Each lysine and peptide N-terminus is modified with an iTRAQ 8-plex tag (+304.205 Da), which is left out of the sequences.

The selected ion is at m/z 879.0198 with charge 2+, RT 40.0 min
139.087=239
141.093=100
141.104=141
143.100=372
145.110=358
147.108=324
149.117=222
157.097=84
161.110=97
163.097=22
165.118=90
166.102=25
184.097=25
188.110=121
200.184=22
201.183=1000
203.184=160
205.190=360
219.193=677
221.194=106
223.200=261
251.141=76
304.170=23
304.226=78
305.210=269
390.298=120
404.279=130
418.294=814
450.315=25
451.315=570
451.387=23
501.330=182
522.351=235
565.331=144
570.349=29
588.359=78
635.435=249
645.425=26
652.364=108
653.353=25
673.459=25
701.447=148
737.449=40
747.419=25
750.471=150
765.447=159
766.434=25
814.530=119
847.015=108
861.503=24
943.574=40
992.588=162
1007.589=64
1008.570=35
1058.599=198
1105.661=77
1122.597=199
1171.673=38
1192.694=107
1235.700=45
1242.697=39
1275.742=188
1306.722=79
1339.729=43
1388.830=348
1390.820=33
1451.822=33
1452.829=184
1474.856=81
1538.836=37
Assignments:
m/z 451.32: y(1) +K
m/z 522.35: y(2) +A
m/z 635.44: y(3) +L
m/z 750.47: y(4) +D
m/z 992.59: y(6) +LE
m/z 1105.66: y(7) +L
m/z 1192.69: y(8) +S
m/z 1339.73: y(9) +M(ox)
m/z 418.29: b(1) +L
m/z 565.33: b(2) +M(ox)
m/z 652.36: b(3) +S
m/z 765.45: b(4) +L
m/z 1007.59: b(6) +LE
m/z 1122.60: b(7) +D
m/z 1235.70: b(8) +L
m/z 1306.72: b(9) +A
m/z 861.50: y(5)-H2O
m/z 1275.74: y(9)-CH4SO
m/z 501.33: b(2)-CH4SO
m/z 588.36: b(3)-CH4SO
m/z 701.45: b(4)-CH4SO
m/z 814.53: b(5)-CH4SO
m/z 943.57: b(6)-CH4SO
m/z 1058.60: b(7)-CH4SO
m/z 390.30: a(1)
m/z 737.45: a(4)
m/z 847.02: p-CH4SO++
m/z 305.21: cleaved tag
Suggested sequence: LM(ox)SLLEDLAK
Match probability: 0.99
Modifications: oxidation on M2; Calculated monoisotopic mass: 1756.0266 Da; Error: -0.9 ppm; Bonds covered: 8 of 9; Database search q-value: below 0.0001; Protein match: Dehydrogenase/reductase 12-like a (A0A3Q1EZH8); Location: 306-315; Species: Acanthochromis polyacanthus

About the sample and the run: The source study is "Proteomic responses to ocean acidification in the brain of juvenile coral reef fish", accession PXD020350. The analysed material came from Acanthochromis polyacanthus. The sample: material: whole brain; time: juvenile, 5 weeks old; extract: protein, tryptic peptides, SCX fractionated; mixed channels: control and elevated CO2 (short-term, long-term, inter-generational) for sensitive and tolerant parental phenotypes. The sample was digested using trypsin. The instrument in this experiment was Q Exactive HF.